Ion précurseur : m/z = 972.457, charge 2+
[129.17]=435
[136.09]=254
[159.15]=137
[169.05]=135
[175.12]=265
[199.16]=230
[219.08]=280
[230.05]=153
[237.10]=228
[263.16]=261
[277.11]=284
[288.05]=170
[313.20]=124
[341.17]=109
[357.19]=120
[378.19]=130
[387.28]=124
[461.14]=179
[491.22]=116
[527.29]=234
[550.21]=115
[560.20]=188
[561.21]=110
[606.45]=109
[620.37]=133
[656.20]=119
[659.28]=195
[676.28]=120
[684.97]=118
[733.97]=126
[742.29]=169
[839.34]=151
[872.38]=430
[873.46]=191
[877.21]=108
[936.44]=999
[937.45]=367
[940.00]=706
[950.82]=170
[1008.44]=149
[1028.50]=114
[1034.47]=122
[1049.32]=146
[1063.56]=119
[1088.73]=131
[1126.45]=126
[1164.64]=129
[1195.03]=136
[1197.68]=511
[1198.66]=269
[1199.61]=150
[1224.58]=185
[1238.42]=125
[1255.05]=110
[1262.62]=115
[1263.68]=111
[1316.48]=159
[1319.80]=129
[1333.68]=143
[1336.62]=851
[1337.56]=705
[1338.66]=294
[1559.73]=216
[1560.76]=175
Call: M[+15.9949]ASVSSGMQLPPGFKM[+15.9949]PF
Chance of being right: 90%
Chemical formula: C86H134N20O25S3; Calculated mass: 1942.8991 Da; Precursor neutral mass: 1942.899 Da; Order not shown by the fragments: M1-A2, S3-Q9, G13-M16, P17-F18
Fragment assignments: 219.08 (b2) | 263.16 (y2) | 288.05 (b3-H2O) | 387.28 (b4-H2O) | 742.29 (y6) | 839.34 (y7) | 936.44 (y8) | 937.45 (y8 13C) | 1008.44 (b10) | 1049.32 (y9)

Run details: Protease for the digest: trypsin. Data were collected with HCD fragmentation on Orbitrap Fusion. Expect fragment mass errors of up to 0.5 m/z.